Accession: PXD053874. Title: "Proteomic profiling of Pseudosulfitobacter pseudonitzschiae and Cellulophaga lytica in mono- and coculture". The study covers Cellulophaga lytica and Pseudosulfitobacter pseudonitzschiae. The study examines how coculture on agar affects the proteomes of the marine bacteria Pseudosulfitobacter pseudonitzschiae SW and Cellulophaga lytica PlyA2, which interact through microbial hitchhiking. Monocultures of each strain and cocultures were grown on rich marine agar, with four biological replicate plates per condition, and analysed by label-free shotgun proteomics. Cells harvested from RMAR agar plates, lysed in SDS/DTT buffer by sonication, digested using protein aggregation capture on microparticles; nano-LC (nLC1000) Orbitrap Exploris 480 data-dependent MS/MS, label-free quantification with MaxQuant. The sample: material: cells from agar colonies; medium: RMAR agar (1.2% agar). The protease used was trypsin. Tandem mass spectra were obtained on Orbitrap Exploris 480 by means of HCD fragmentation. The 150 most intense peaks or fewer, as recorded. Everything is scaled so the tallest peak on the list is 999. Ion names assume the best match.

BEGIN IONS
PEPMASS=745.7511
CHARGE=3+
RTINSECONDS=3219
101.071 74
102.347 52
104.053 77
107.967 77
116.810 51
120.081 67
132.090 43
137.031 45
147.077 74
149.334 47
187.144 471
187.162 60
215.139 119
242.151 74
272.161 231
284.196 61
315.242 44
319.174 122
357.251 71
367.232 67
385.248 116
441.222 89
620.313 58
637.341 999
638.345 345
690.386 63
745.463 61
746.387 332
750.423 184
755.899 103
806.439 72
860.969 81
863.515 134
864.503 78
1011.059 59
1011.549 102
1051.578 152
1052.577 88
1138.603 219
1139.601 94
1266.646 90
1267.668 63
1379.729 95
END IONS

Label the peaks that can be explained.
441.222 (y3); 637.341 (y5); 319.174 (y5 2+); 750.423 (y6); 863.515 (y7); 1051.578 (y9); 1138.603 (y10); 1266.646 (y11); 1379.729 (y12); 690.386 (y12 2+); 755.899 (y13 2+); 1011.059 (y18 2+); 215.139 (b2); 272.161 (b3); 385.248 (b4); 620.313 (y5-NH3); 367.232 (b4-H2O); 187.144 (a2); 357.251 (a4); 242.151 (internal LQ); 284.196 (internal IGL); 101.071 (immonium Q); 104.053 (immonium M); 638.345 (y5 M+1); 1052.577 (y9 M+1); 1139.601 (y10 M+1)

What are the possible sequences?
* TIGLLQVMLQSGMLIPVHER: near certain, 99%

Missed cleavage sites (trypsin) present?
None were missed.

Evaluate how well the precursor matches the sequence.
Calc. m/z 745.7499, error +1.6 ppm.